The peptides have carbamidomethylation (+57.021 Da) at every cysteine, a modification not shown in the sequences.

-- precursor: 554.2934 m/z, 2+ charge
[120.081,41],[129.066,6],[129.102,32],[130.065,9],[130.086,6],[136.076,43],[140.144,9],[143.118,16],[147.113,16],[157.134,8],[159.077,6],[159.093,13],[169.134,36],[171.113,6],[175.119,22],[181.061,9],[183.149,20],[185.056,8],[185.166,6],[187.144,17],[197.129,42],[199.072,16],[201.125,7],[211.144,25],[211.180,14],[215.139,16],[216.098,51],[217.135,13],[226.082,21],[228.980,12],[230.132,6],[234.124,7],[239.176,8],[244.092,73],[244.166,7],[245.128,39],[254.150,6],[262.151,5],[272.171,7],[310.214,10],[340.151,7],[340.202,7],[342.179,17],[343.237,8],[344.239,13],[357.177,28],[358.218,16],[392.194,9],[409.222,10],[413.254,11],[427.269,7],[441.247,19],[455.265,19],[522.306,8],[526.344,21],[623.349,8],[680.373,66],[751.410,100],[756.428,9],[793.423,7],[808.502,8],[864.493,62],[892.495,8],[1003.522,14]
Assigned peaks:
175.119 y1 +R
262.151 y2 +S
409.222 y3 +F
522.306 y4 +L
623.349 y5 +T
680.373 y6 +G
751.410 y7 +A
864.493 y8 +L
244.092 b2 +NE
357.177 b3 +L
245.128 y2-NH3
392.194 y3-NH3
226.082 b2-H2O
340.151 b3-NH3
216.098 a2
129.066 AG internal
159.077 GT internal
187.144 TL-CO internal
197.129 TL-H2O internal
215.139 TL internal
120.081 immonium F
Candidate peptides:
#1 NELAGTLFSR	confident
Modified residues: none
Formula: C48H78N14O16
Precursor error: +0.2 ppm
Share of listed intensity explained: 53%
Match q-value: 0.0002

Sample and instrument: Experimental condition: organism: Metallosphaera javensis; material: whole cells; treatment: none (host monoculture). Digestion: trypsin. Instrument: Orbitrap Exploris 480; fragmentation: HCD.